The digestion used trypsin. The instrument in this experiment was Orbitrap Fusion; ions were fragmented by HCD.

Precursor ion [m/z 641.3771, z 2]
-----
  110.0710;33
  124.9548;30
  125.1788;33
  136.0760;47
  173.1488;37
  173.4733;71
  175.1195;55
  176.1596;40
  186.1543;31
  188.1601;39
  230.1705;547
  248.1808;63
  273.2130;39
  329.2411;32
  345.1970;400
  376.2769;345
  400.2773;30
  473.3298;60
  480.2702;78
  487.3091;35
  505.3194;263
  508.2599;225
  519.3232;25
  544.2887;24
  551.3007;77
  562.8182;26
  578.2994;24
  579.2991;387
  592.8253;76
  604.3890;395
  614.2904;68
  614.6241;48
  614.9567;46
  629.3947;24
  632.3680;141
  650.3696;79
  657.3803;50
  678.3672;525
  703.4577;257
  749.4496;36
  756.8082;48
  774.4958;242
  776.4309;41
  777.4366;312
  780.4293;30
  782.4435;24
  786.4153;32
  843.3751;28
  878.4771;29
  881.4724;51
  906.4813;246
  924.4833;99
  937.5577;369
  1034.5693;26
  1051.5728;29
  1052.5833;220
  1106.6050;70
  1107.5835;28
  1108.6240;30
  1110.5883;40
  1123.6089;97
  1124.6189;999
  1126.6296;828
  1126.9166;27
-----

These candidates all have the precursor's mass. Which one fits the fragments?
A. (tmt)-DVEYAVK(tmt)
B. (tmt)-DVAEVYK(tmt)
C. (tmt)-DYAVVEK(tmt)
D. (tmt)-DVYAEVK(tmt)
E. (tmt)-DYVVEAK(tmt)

Candidate C: (tmt)-DYAVVEK(tmt).

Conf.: secure
Labelled peaks: 136.0760 Imm-Y | 230.1705 tag ion | 345.1970 b1+ | 376.2769 y1+ | 480.2702 a2+ | 487.3091 y2-H2O+ | 505.3194 y2+ | 508.2599 b2+ | 551.3007 a3+ | 579.2991 b3+ | 604.3890 y3+ | 632.3680 p-H2O++ | 650.3696 a4+ | 678.3672 b4+ | 703.4577 y4+ | 774.4958 y5+ | 777.4366 b5+ | 906.4813 b6+ | 937.5577 y6+